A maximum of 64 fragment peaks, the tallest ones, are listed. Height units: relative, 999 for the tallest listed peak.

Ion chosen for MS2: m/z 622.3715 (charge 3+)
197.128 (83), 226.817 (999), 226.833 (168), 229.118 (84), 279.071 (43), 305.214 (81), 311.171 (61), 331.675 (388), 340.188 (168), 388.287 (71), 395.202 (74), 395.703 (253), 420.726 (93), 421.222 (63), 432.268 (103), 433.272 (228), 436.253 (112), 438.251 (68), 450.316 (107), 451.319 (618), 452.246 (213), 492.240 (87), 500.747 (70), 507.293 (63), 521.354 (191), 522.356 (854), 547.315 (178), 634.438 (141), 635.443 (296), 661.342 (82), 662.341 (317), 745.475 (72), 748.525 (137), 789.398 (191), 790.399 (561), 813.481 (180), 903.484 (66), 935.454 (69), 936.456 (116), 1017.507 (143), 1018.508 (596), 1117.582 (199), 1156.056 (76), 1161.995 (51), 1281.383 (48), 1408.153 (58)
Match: [TMTpro]-QNDQIDVLLAK[TMTpro]
Chance of being right: 99%
Mods: a TMTpro tag on the N-terminus and a TMTpro tag on K11
Molecular formula: C70[13C]14H143N17[15N]4O25
Theoretical neutral mass: 1864.0915 Da
Error: +0.6 ppm
Intensity explained: 47%
Cleavages seen: 10 of 10
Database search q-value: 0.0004
Measured neutral mass: 1864.093 Da
Fragment assignments: y1 = 451.319, y2 = 522.356, y3 = 635.443, y4 = 748.525, b1 = 433.272, b2 = 547.315, b3 = 662.341, b4 = 790.399, b5 = 903.484, b6 = 1018.508, b7 = 1117.582, internal-ID = 229.118, cleaved tag = 305.214

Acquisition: Digestion protease: trypsin. What were the spectra measured on? Orbitrap Fusion Lumos.